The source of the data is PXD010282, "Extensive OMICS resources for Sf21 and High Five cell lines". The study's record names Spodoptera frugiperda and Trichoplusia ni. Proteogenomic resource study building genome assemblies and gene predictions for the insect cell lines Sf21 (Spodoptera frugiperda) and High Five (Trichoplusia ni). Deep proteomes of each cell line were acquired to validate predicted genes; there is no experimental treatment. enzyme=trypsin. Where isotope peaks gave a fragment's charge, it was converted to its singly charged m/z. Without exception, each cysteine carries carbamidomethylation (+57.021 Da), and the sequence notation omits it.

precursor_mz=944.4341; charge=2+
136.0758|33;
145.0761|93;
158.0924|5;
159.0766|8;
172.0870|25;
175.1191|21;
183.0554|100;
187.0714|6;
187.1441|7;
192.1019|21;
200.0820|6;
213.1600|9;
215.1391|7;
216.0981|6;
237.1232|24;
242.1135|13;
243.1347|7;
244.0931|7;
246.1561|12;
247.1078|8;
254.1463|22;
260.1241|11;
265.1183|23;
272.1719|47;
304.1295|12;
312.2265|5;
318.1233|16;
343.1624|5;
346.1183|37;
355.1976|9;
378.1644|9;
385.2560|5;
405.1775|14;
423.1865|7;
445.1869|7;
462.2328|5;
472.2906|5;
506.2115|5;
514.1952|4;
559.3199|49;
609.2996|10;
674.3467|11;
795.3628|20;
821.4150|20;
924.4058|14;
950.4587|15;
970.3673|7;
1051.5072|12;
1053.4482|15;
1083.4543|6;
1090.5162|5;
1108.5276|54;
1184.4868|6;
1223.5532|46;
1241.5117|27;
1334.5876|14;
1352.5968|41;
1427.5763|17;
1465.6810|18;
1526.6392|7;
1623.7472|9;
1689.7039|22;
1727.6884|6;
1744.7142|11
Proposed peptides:
  YTGTLEDGTEFDSSIPR (99%)
Modifications: none
Formula: C81H122N20O32
Monoisotopic mass: 1886.8534 Da
Mass error: +0.1 ppm
Matched intensity: 50%
Bonds covered: 14 of 16
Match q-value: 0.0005
Neutral mass: 1886.854 Da
Peptide ends: one end was not made by the enzyme
Residues whose order the peaks leave open: Y1-T2, G3-T4
Explained peaks: 136.0758: Imm-Y, 158.0924: y1-NH3, 159.0766: TG internal, 175.1191: y1, 187.1441: TL-CO internal, 215.1391: TL internal, 237.1232: a2, 242.1135: TGT-H2O internal, 243.1347: LE internal, 247.1078: b2-H2O, 260.1241: TGT internal, 265.1183: b2, 272.1719: y2, 304.1295: b3-H2O, 378.1644: TEF internal, 385.2560: y3, 405.1775: b4-H2O, 423.1865: b4, 472.2906: y4, 559.3199: y5, 674.3467: y6, 821.4150: y7, 950.4587: y8, 1051.5072: y9, 1090.5162: y10-H2O, 1108.5276: y10, 1223.5532: y11, 1334.5876: y12-H2O, 1352.5968: y12, 1465.6810: y13, 1623.7472: y15